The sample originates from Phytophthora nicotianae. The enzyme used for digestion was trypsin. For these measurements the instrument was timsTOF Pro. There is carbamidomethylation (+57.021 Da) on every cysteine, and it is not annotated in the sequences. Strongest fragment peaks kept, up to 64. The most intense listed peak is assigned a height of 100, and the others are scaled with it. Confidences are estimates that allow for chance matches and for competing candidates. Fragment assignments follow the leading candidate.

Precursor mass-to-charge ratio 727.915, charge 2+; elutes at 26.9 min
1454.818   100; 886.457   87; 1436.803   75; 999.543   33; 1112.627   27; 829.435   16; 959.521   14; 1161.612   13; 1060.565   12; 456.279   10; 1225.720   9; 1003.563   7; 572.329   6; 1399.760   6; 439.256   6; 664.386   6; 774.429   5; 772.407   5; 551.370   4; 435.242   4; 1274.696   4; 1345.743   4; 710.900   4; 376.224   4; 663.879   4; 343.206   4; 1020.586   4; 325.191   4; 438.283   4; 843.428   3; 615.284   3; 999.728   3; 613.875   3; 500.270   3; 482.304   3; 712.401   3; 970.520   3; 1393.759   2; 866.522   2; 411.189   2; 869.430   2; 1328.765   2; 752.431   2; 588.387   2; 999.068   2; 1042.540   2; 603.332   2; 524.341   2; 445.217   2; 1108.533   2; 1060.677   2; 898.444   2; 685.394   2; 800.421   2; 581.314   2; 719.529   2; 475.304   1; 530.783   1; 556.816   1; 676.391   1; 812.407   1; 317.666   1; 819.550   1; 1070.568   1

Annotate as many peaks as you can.
325.191 [b3-H2O]; 435.242 [y3]; 439.256 [b4-NH3]; 456.279 [b4]; 500.270 [y9 2+]; 556.816 [y10 2+]; 663.879 [y12 2+]; 664.386 [y12 2+ 13C]; 752.431 [b8-H2O]; 772.407 [y6]; 812.407 [y7-NH3]; 829.435 [y7]; 869.430 [y8-NH3]; 886.457 [y8]; 999.543 [y9]; 1003.563 [b10-NH3]; 1020.586 [b10]; 1112.627 [y10]; 1225.720 [y11]; 1454.818 [precursor]

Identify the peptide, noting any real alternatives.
{"QTLLLGGSIHYPR": "confident"}

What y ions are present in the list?
y3, y6, y7, y8, y9, y10, y11 and y12.

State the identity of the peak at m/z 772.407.
The ion y6 gives the peak at m/z 772.407; it corresponds to the last 6 residues (SIHYPR), charge 1+.

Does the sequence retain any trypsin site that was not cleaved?
It has none.